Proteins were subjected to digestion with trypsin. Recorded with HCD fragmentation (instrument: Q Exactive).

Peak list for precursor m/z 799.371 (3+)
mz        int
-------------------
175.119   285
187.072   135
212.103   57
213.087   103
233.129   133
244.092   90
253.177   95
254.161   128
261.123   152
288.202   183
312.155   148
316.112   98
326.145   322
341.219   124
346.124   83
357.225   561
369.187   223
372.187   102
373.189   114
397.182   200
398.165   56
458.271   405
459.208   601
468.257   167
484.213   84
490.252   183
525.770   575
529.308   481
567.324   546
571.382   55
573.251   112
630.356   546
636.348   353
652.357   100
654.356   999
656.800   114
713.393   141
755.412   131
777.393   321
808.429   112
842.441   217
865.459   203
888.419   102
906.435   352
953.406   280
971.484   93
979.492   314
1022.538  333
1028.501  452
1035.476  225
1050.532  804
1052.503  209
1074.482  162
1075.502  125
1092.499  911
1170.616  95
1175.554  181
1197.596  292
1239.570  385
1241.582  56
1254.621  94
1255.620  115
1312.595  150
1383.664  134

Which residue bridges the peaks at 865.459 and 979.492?
The gap is 114.033, which matches asparagine (N), residue mass 114.043.

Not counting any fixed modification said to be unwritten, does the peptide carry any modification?
Yes, it carries oxidation on M16 and carbamidomethylation on C20.

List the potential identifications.
RPDVVSPGGNAYGEEM[Oxidation]TATC[Carbamidomethyl]LR - 0.99

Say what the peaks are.
175.119 [y1] | 212.103 [PGG internal] | 254.161 [b2] | 288.202 [y2] | 312.155 [PDV internal] | 316.112 [GEE internal] | 326.145 [PGGN internal] | 369.187 [b3] | 397.182 [PGGNA internal] | 468.257 [b4] | 490.252 [b10++] | 525.770 [b11++] | 567.324 [b5] | 636.348 [b6-H2O] | 654.356 [b6] | 808.429 [b8] | 865.459 [b9] | 979.492 [b10] | 1022.538 [a11] | 1050.532 [b11]

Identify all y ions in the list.
y1 and y2.

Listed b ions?
b2, b3, b4, b5, b6, b8, b9, b10 and b11.

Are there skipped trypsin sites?
None.

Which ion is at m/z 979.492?
m/z 979.492 is due to b10, that is, the first 10 residues (RPDVVSPGGN), charge 1+.